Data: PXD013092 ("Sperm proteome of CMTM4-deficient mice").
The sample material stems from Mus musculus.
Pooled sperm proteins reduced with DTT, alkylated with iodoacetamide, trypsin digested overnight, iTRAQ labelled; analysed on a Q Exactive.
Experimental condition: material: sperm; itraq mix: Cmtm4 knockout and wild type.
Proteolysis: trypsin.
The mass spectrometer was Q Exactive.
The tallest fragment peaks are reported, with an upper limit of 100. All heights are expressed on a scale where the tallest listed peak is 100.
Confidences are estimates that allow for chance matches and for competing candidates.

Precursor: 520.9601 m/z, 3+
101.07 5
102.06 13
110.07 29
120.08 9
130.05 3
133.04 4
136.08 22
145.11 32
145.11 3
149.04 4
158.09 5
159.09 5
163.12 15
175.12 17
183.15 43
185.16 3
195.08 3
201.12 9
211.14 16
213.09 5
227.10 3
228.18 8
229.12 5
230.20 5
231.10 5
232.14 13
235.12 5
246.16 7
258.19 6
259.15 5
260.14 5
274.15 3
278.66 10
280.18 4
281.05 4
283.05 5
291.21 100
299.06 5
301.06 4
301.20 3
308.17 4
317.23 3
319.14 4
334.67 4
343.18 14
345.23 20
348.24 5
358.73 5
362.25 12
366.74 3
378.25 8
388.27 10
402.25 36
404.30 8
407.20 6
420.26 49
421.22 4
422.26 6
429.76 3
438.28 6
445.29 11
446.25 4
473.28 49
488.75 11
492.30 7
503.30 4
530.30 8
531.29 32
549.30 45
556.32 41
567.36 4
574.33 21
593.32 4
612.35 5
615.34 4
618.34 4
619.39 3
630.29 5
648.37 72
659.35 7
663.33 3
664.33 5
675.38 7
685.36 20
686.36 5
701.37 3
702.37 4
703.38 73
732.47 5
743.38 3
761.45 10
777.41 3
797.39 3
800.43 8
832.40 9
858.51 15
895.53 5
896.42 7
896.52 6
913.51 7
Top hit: [iTRAQ4plex]-SLQTEPIVEEK[iTRAQ4plex] (very strong)
Modified residues: an iTRAQ 4-plex tag on the N-terminus and an iTRAQ 4-plex tag on K11; Chemical formula: C63[13C]6H117N15[15N]2O23; Theoretical neutral mass: 1559.8650 Da; Precursor error: -4.2 ppm; Explained intensity: 64%; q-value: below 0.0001; Protein: Fibrous sheath CABYR-binding protein (Fscb, A1EGX6); Protein's organism: Mus musculus; Neutral mass: 1559.858 Da; Stretches of unproven order: none
Annotated peaks:
| m/z | ion |
|---|---|
| 291.21 | y1 |
| 703.38 | b5 |
| 648.37 | y4 |
| 473.28 | b3 |
| 420.26 | y2 |
| 549.30 | y3 |
| 183.15 | PI-CO internal |
| 556.32 | b4-H2O |
| 402.25 | y2-H2O |
| 145.11 | intact tag |
| 531.29 | y3-H2O |
| 574.33 | b4 |
| 345.23 | b2 |
| 685.36 | b5-H2O |
| 211.14 | PI internal |
| 858.51 | y6 |
| 232.14 | b1 |
| 102.06 | imm. E |
| 445.29 | a3 |
| 761.45 | y5 |
| 201.12 | VE-CO internal |
| 800.43 | b6 |
| 913.51 | b7 |
| 675.38 | a5 |
| 213.09 | TE-H2O internal |
| 229.12 | VE internal |
| 231.10 | TE internal |
| 101.07 | imm. Q |
| 227.10 | EP internal |
| 317.23 | a2 |
| 429.76 | y6++ |